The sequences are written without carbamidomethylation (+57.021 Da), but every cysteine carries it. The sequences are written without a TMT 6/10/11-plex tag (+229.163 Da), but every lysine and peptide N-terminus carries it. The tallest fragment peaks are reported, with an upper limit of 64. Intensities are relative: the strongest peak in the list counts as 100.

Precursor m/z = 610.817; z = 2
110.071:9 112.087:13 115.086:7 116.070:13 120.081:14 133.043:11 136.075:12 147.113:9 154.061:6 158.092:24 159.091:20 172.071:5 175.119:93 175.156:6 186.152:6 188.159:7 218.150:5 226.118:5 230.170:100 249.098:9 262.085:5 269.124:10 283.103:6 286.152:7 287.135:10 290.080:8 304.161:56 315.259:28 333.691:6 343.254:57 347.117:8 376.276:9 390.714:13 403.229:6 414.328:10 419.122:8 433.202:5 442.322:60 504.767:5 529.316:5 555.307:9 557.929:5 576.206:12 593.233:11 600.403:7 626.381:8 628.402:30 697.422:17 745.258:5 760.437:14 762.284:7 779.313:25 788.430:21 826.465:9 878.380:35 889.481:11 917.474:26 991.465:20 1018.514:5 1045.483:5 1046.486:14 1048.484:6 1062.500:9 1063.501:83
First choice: LVWCEER (0.99)
Formula: C51[13C]4H86N13[15N]O15S
Matched intensity: 66%
Backbone bonds with an ion: 6 of 6
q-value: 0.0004
Residues whose order the peaks leave open: none
Peak identities: 230.17 [intact tag] | 175.12 [y1] | 442.32 [b2] | 343.25 [b1] | 304.16 [y2] | 878.38 [y6] | 628.40 [b3] | 315.26 [a1] | 917.47 [b5] | 779.31 [y5] | 158.09 [y1-17] | 788.43 [b4] | 159.09 [Imm-W] | 760.44 [a4] | 112.09 [Imm-R-17] | 576.21 [y4-17] | 133.04 [Imm-C(cam)] | 889.48 [a5] | 593.23 [y4] | 414.33 [a2] | 287.14 [y2-17] | 290.08 [int. CE] | 347.12 [int. WC] | 419.12 [int. CEE] | 286.15 [y2-18] | 762.28 [y5-17] | 600.40 [a3] | 262.09 [int. CE-28] | 433.20 [y3]

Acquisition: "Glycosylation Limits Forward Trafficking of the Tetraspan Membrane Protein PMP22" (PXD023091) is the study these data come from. Sample organism: Homo sapiens. Sample conditions: strain: HEK293; material: cell lysate; treatment: anti-myc co-immunoprecipitation (PMP22 bait); extract: anti-myc immunoprecipitate; method: TMT 6-plex, MudPIT LC-MS/MS. Digestion enzyme: trypsin. Fragmented by HCD.